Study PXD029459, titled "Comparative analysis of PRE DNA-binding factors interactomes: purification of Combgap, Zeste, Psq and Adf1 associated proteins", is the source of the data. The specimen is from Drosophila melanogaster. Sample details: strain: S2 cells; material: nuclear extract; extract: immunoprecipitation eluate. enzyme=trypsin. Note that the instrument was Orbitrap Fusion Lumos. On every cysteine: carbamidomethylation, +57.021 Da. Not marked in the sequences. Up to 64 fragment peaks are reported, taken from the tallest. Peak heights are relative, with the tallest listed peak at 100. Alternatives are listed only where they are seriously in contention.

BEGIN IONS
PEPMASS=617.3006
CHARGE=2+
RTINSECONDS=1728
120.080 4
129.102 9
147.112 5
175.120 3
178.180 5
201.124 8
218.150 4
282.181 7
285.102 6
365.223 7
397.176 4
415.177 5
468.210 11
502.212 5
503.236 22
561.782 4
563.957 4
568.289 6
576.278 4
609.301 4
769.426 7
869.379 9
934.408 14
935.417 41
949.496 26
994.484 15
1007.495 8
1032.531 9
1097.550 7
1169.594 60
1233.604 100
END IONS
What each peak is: 147.112 (y1), 218.150 (y2), 365.223 (y3), 949.496 (y9), 285.102 (b2), 869.379 (b8), 129.102 (y1-H2O), 201.124 (y2-NH3), 1032.531 (y10-CH4SO), 120.080 (F immonium)
Match: HM[Oxidation]GEGIVEFAK
Match confidence: probable
Modifications: oxidation on M2
Chemical formula: C54H84N14O17S
Calculated mass: 1232.5860 Da
Cleavages seen: 4 of 10
Order not fixed by the main ion series: H1-M2, G3-E8